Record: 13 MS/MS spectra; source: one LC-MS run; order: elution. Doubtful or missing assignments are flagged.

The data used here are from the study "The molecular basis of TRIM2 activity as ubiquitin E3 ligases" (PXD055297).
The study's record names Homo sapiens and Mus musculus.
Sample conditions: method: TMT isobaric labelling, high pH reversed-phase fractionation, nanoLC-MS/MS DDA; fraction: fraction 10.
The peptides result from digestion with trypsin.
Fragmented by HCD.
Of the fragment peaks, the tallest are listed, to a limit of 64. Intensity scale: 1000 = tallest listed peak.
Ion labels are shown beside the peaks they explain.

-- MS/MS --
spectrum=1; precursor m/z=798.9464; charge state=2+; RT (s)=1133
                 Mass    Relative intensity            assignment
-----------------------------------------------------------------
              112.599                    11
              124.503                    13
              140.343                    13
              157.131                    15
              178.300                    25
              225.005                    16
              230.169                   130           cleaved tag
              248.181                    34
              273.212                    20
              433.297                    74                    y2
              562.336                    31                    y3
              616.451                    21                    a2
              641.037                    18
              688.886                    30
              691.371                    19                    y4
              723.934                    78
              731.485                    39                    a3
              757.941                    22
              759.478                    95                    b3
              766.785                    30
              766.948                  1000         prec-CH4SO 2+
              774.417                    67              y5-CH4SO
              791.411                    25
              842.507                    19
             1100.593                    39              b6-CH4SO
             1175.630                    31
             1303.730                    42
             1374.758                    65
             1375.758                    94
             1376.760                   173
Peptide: [TMT6plex]-GK[TMT6plex]DM[Oxidation]EEGK[TMT6plex]
Reliability: 90%
Precursor error: -0.9 ppm; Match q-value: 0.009

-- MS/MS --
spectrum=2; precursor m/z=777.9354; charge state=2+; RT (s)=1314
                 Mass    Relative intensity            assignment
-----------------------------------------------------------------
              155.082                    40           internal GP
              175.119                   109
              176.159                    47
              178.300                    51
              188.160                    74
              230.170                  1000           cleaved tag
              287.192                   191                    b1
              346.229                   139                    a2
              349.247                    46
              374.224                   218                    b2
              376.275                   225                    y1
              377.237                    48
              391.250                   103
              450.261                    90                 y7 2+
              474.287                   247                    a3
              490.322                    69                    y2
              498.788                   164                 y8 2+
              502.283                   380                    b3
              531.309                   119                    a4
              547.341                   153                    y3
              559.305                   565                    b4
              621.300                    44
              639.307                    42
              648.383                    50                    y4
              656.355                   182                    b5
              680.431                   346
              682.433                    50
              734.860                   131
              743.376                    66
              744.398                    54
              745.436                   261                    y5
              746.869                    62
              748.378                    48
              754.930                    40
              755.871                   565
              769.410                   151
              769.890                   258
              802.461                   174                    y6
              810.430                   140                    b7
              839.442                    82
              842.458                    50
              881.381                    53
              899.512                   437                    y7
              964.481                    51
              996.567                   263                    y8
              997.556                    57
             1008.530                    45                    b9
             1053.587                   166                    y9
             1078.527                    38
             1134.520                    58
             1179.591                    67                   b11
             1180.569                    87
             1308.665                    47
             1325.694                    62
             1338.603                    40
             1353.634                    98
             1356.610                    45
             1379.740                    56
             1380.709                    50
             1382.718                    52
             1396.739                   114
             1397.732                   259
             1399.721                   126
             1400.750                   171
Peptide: [TMT6plex]-GSQGPPGPTGNK[TMT6plex]
Reliability: 99%
Precursor error: -0.3 ppm; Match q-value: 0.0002

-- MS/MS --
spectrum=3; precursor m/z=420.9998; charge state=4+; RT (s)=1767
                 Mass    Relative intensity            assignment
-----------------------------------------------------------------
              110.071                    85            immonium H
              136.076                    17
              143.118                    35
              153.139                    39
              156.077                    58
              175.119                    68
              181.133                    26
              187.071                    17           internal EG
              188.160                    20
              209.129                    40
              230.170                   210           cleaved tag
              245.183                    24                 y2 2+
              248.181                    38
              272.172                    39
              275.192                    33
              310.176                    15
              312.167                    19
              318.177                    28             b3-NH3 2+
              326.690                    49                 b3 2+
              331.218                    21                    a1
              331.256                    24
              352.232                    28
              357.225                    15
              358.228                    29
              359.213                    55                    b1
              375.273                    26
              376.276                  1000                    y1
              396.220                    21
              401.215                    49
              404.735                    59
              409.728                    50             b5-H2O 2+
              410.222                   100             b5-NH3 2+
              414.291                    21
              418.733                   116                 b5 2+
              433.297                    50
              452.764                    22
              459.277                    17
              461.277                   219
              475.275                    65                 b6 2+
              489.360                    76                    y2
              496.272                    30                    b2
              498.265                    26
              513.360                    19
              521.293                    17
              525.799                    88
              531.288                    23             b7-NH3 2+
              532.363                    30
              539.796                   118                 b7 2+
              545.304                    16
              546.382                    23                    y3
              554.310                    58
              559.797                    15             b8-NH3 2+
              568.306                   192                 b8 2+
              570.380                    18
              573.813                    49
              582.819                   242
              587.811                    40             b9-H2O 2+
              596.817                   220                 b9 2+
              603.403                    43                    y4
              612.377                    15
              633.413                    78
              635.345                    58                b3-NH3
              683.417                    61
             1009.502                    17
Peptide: [TMT6plex]-EHRPSLEGGLK[TMT6plex]
Reliability: 99%
Precursor error: -1.4 ppm; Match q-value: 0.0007; Organism: Mus musculus

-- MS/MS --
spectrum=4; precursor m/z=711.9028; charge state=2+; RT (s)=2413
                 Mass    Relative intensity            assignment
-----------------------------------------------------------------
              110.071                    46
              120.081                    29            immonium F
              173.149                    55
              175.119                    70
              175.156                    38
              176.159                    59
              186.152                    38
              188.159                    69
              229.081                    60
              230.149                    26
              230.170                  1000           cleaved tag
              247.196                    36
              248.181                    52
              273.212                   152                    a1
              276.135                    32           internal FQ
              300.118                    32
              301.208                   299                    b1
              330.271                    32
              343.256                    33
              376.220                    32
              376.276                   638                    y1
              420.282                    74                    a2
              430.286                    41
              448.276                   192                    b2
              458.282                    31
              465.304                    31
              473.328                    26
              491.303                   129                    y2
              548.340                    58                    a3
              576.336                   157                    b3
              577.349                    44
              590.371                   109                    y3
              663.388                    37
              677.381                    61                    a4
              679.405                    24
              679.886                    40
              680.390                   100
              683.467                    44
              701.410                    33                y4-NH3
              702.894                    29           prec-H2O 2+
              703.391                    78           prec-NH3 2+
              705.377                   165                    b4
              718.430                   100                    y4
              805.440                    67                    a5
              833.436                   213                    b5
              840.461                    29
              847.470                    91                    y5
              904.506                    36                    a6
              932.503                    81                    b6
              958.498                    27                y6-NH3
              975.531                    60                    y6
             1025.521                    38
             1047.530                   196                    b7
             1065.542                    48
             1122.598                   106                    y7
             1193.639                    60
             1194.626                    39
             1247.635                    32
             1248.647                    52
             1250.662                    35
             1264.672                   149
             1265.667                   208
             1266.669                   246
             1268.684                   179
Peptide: [TMT6plex]-AFQEQVDK[TMT6plex]
Reliability: 99%
Precursor error: -0.7 ppm; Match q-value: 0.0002

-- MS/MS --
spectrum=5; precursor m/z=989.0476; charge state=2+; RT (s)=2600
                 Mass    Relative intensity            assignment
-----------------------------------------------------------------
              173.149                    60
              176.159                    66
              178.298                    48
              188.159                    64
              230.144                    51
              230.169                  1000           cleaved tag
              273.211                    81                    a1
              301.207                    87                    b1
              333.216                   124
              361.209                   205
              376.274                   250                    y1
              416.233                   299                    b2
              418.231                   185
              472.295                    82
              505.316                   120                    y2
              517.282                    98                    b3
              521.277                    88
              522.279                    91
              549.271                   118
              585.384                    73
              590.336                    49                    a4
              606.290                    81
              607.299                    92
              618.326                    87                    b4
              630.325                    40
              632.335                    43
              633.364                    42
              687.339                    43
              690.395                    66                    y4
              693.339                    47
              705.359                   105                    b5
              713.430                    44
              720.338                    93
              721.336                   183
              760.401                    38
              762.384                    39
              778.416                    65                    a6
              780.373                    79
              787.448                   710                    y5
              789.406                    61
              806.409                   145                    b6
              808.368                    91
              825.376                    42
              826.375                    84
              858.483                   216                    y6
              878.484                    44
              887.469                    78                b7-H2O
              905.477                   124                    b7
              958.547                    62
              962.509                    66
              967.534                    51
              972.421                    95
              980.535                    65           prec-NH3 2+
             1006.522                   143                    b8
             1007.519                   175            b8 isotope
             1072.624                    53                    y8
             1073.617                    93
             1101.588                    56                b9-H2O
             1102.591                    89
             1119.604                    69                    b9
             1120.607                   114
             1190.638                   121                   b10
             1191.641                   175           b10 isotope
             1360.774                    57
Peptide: [TMT6plex]-ADTTSTVTLAPGQEK[TMT6plex]
Reliability: 99%
Precursor error: -1.3 ppm; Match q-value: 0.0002; Organism: Mus musculus

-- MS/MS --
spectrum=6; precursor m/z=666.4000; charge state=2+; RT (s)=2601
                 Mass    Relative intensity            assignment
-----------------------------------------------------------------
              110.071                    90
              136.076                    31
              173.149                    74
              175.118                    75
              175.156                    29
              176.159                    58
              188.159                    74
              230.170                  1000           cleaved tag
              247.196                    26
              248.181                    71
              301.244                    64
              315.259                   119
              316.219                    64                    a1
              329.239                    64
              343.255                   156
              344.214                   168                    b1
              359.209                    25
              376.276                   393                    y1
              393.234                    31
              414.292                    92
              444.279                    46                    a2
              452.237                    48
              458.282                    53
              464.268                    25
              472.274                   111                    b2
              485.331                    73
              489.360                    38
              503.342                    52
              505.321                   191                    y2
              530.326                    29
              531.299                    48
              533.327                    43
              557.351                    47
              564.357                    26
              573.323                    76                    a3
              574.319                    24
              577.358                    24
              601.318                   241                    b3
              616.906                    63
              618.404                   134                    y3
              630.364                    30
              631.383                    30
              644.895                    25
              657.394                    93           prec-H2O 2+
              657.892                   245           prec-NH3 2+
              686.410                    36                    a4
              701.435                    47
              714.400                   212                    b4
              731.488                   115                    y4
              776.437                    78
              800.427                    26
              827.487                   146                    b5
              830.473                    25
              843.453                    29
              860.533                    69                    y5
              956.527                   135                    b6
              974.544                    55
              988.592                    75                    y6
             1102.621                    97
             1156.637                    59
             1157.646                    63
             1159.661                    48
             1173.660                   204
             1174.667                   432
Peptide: [TMT6plex]-NQELLEK[TMT6plex]
Reliability: 99%
Precursor error: -0.6 ppm; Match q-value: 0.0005

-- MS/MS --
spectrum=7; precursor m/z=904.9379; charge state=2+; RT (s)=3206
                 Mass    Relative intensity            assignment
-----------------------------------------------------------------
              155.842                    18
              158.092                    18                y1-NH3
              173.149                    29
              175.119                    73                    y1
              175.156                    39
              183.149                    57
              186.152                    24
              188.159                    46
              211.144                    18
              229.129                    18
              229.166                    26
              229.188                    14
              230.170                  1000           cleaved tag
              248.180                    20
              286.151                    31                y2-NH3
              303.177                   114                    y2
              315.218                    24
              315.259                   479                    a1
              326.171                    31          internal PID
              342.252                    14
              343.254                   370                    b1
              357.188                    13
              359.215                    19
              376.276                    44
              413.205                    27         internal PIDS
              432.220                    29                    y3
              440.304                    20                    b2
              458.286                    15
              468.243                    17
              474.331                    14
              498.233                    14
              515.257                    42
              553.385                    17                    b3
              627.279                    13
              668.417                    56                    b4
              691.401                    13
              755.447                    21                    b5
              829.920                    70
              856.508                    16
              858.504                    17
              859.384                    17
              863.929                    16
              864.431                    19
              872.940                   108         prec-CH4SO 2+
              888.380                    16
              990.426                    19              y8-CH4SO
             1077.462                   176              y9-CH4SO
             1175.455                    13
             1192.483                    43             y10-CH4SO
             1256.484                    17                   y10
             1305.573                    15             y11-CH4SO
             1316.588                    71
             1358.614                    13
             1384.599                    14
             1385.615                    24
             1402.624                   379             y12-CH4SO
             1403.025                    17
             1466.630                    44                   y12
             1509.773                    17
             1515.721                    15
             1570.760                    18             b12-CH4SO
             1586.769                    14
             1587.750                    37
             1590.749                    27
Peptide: [TMT6plex]-IPIDSM[Oxidation]TNEMEQR
Reliability: 75%
Next best: [TMT6plex]-IPIDSMTNEM[Oxidation]EQR (confidence 25%)
Organism: Mus musculus

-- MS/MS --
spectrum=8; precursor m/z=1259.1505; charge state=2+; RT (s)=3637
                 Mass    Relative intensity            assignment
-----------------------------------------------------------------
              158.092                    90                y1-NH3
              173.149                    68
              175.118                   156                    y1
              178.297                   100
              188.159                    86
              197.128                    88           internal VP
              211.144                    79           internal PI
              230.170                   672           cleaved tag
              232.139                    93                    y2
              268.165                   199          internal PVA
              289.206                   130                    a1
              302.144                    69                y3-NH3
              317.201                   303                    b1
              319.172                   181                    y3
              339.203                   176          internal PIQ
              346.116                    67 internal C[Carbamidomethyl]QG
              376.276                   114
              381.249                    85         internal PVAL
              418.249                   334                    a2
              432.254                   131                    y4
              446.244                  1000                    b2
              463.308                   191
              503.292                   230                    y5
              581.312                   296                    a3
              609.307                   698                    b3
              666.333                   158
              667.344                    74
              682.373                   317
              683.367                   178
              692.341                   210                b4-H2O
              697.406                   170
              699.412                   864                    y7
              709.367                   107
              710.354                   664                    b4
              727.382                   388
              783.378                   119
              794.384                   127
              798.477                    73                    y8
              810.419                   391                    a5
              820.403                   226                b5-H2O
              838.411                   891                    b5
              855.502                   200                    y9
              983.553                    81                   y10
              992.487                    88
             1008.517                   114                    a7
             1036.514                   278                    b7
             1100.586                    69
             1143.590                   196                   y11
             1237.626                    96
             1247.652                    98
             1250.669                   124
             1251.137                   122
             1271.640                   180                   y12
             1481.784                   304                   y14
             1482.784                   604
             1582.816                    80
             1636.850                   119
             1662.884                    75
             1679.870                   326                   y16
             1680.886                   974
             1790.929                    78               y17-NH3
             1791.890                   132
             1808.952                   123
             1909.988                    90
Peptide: [TMT6plex]-SEYTQPTPIQC[Carbamidomethyl]QGVPVALSGR
Reliability: 99%
Precursor error: -1.3 ppm; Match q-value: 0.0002

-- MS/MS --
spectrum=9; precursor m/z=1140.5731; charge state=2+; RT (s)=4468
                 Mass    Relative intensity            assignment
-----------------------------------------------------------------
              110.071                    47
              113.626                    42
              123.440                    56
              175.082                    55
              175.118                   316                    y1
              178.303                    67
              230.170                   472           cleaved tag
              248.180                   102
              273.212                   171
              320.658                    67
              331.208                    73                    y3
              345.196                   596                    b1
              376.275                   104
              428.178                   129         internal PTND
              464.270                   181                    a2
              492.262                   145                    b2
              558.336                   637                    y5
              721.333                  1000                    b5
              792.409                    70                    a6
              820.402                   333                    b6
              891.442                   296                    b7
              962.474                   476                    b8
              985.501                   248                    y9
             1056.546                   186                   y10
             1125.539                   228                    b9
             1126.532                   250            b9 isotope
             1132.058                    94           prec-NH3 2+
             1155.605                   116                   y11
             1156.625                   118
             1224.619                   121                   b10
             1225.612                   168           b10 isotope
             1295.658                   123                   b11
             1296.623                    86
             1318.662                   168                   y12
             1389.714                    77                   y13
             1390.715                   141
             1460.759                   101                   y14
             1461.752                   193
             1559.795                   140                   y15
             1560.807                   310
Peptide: [TMT6plex]-DFGGDVAAYVAPTNDLNGVR
Reliability: 99%
Precursor error: -3.0 ppm; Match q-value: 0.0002

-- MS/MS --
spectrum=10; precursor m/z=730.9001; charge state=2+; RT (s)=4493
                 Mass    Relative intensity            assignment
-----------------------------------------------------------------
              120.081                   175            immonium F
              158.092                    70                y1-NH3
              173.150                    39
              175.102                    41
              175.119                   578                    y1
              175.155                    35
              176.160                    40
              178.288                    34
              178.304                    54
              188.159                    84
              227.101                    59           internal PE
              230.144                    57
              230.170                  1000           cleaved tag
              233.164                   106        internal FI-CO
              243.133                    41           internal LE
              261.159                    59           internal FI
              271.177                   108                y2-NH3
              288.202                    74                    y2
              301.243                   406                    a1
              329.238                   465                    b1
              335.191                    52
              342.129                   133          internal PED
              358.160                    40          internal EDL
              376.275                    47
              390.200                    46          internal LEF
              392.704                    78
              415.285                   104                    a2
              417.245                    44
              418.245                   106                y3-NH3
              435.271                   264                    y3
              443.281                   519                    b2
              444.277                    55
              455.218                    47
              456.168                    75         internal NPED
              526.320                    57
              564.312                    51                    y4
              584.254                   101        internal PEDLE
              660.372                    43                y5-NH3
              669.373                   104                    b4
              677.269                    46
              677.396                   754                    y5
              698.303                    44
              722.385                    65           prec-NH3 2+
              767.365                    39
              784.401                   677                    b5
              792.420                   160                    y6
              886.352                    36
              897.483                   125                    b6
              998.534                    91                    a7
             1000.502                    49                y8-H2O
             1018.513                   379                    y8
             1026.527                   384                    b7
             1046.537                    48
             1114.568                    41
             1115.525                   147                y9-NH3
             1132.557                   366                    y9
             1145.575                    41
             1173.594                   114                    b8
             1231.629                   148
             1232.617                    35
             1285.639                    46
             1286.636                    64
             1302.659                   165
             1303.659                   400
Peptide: [TMT6plex]-VNPEDLEFIR
Reliability: 99%
Precursor error: -1.2 ppm; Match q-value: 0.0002; Organism: Mus musculus

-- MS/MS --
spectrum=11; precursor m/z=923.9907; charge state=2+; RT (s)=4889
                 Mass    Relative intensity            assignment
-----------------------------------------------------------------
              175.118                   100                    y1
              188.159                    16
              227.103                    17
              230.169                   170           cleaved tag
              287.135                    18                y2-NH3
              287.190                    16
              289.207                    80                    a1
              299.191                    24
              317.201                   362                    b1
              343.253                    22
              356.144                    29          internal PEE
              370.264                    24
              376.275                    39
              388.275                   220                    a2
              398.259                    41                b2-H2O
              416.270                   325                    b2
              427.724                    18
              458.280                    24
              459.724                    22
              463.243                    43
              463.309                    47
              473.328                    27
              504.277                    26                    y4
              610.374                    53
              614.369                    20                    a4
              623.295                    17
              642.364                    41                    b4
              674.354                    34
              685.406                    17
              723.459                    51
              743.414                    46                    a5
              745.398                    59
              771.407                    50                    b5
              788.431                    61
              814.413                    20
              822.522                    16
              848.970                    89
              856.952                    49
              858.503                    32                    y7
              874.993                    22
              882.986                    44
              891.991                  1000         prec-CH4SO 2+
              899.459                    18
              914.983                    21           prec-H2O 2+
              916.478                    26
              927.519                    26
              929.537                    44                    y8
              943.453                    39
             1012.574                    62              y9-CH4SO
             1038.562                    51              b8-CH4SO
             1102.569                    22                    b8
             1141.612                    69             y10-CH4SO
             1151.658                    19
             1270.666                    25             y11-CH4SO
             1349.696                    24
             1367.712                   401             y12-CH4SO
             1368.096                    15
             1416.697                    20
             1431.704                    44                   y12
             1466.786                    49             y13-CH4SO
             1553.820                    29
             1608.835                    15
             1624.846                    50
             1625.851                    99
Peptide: [TMT6plex]-SVPEEM[Oxidation]ALLQSLER
Reliability: 99%
Precursor error: -2.2 ppm; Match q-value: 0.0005; Organism: Mus musculus

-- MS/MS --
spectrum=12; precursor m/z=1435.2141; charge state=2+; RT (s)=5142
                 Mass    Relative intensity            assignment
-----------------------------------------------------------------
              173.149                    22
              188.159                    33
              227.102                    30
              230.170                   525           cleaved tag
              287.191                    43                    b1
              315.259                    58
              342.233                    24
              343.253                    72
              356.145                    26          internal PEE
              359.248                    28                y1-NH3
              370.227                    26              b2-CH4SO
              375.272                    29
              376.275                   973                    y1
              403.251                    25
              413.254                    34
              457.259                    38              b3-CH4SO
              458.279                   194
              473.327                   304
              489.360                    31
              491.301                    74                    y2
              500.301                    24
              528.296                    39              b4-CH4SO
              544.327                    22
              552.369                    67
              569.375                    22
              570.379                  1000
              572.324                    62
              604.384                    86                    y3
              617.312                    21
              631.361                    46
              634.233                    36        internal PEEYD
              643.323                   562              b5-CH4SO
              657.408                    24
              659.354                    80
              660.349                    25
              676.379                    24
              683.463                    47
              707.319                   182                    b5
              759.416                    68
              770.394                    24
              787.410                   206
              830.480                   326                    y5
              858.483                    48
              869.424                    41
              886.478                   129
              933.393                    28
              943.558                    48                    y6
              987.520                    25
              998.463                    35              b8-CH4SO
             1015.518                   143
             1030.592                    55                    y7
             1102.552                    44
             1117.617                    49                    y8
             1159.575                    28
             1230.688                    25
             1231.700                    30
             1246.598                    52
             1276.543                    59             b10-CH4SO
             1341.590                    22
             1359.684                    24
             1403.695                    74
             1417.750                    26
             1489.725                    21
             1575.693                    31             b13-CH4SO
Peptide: [TMT6plex]-GM[Oxidation]SADPEEYDLADLSSLPEIDK[TMT6plex]
Reliability: 90%
Precursor error: +5.0 ppm; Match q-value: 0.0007; Organism: Mus musculus

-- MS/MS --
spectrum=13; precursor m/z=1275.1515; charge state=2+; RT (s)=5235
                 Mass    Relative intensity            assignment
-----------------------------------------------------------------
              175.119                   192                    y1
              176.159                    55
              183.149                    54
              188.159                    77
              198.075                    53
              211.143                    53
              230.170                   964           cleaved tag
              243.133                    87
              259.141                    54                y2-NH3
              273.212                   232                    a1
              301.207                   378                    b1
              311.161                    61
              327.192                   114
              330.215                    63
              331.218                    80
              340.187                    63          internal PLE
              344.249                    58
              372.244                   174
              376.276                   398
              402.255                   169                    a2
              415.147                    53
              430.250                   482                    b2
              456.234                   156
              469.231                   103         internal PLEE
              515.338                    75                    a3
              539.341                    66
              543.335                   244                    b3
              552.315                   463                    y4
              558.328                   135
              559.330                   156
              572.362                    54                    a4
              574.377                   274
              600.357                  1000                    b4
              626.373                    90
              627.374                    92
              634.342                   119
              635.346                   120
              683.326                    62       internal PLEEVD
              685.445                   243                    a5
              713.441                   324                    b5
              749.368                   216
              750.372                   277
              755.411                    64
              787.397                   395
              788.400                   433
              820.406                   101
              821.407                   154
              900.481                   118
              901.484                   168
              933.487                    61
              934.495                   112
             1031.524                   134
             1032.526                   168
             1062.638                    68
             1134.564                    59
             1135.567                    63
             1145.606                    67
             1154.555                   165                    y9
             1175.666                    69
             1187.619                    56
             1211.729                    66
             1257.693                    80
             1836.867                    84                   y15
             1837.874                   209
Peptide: [TMT6plex]-AELGIPLEEVDLNEMDYLTR
Reliability: 90%
Precursor error: -1.9 ppm; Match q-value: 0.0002; Organism: Mus musculus